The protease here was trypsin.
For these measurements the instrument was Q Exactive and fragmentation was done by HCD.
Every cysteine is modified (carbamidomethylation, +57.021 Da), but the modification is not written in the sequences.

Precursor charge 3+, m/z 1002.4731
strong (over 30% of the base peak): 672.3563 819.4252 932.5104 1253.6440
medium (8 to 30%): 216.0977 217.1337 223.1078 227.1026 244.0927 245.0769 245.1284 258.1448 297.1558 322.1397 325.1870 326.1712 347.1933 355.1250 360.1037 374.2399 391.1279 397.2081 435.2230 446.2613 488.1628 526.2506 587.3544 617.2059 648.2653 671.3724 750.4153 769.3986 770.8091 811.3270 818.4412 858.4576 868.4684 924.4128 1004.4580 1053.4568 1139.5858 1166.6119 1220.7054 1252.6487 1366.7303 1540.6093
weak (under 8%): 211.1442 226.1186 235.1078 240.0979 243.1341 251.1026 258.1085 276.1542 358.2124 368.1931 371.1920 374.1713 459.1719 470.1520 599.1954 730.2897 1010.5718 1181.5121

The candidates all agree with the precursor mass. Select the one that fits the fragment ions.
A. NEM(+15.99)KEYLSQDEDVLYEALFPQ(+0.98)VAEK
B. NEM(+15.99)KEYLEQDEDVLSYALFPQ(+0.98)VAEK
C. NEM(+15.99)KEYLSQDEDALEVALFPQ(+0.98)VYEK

The answer is B.

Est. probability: 0.95
Fragment matches:
- a2, 216.0977
- internal FP-CO, 217.1337
- internal SY-CO, 223.1078
- internal PQ(+0.98), 227.1026
- internal YA, 235.1078
- internal EQ-H2O, 240.0979
- internal LE, 243.1341
- b2, 244.0927
- internal DE, 245.0769
- internal FP, 245.1284
- internal SY, 251.1026
- internal EQ, 258.1085
- y2-H2O, 258.1448
- y2, 276.1542
- internal SYA, 322.1397
- internal PQ(+0.98)V, 326.1712
- y3, 347.1933
- internal LFP, 358.2124
- internal DED, 360.1037
- internal LEQ, 371.1920
- internal FPQ(+0.98), 374.1713
- b3, 391.1279
- internal PQ(+0.98)VA, 397.2081
- internal LSYA, 435.2230
- y4, 446.2613
- internal DEDV, 459.1719
- internal QDED, 488.1628
- internal PQ(+0.98)VAE, 526.2506
- b5, 648.2653
- y6, 672.3563
- b12²⁺, 770.8091
- b6, 811.3270
- y7, 819.4252
- b7, 924.4128
- y8, 932.5104
- b8, 1053.4568
- y10, 1166.6119
- b9, 1181.5121
- y11, 1253.6440
- y12, 1366.7303
- b12, 1540.6093